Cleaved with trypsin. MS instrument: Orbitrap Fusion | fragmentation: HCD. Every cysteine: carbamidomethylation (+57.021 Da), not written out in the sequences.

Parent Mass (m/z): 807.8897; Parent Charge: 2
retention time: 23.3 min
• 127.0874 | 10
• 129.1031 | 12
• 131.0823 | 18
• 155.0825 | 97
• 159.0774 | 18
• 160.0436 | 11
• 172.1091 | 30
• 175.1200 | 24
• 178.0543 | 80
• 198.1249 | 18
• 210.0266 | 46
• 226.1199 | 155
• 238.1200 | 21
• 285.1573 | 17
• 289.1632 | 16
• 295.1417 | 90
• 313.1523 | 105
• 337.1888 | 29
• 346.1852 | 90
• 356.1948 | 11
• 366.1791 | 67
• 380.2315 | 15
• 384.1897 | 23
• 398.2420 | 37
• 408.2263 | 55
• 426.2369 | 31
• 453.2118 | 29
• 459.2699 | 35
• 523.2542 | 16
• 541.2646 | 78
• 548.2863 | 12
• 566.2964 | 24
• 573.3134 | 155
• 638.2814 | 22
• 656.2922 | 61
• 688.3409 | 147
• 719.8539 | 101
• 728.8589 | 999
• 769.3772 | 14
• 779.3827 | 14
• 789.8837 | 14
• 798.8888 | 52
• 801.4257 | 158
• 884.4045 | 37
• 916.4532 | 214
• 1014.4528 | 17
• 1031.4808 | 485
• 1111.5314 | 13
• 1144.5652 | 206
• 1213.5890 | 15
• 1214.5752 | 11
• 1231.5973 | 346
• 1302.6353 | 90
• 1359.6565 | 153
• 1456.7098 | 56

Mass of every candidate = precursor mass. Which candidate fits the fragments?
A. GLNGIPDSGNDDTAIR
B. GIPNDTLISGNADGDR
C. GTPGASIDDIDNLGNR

C
How many b and y ions match? 3 for A, 2 for B and 19 for C.

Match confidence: 99%
Assigned peaks: 728.8589 y14^2 | 1031.4808 y9 | 1231.5973 y11 | 916.4532 y8 | 1144.5652 y10 | 801.4257 y7 | 226.1199 int. PGA | 573.3134 y5 | 1359.6565 y13 | 688.3409 y6 | 313.1523 b4 | 719.8539 y14-H2O^2 | 155.0825 int. PG | 346.1852 y3 | 295.1417 b4-H2O | 1302.6353 y12 | 541.2646 int. PGASID | 366.1791 b5-H2O | 1456.7098 y14 | 798.8888 precursor-H2O^2 | 459.2699 y4 | 426.2369 int. PGASI | 453.2118 b6-H2O | 175.1200 y1 | 566.2964 b7-H2O | 384.1897 b5 | 238.1200 b3-H2O | 131.0823 a2 | 159.0774 b2 | 285.1573 a4 | 1014.4528 y9-NH3 | 289.1632 y2 | 1213.5890 y11-H2O | 779.3827 y15^2 | 1214.5752 y11-NH3 | 356.1948 a5 | 127.0874 int. PG-CO